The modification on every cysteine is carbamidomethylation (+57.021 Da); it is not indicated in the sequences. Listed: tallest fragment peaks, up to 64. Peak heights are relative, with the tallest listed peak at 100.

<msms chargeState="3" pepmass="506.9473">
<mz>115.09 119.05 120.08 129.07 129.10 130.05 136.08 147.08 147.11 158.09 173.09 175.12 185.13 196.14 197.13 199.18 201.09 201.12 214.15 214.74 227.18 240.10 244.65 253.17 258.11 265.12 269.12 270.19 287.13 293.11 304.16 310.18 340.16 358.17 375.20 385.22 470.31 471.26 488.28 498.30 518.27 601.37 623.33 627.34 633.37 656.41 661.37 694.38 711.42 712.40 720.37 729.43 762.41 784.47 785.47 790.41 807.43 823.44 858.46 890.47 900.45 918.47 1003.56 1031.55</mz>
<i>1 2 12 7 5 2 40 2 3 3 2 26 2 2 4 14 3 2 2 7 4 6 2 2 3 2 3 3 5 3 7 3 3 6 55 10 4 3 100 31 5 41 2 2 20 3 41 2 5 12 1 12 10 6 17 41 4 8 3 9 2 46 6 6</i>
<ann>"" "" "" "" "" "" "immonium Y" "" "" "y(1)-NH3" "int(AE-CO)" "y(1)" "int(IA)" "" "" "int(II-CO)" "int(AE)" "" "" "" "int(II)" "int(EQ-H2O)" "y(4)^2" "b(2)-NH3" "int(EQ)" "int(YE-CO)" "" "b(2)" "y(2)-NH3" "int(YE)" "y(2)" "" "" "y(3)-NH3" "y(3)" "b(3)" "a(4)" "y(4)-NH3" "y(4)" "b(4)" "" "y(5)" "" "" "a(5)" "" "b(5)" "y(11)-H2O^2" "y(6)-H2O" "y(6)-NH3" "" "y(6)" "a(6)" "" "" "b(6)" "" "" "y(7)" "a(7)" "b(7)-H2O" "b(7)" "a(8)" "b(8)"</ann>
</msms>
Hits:
1. IRDLYEQIIAER (high)
Modified residues: none
Chemical formula: C67H111N19O21
Error: -0.1 ppm
Share of listed intensity explained: 85%
Backbone bonds with an ion: 10 of 11
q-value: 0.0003
Protein match: Phosphoribulokinase (LOC100837995, I1ICV8)
Location: 383-394
Taxon: Brachypodium distachyon
Neutral mass: 1517.820 Da
Order taken from the database: I1-R2

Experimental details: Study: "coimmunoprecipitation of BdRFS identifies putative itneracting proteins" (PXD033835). The sample under study is from Brachypodium distachyon. The sample: material: leaf; health: healthy; extract: co-immunoprecipitation eluate, in-gel trypsin digest. Proteins were subjected to digestion with trypsin. What were the spectra measured on? Q Exactive HF. Fragments with a clear isotope pattern were recalculated as singly charged ions.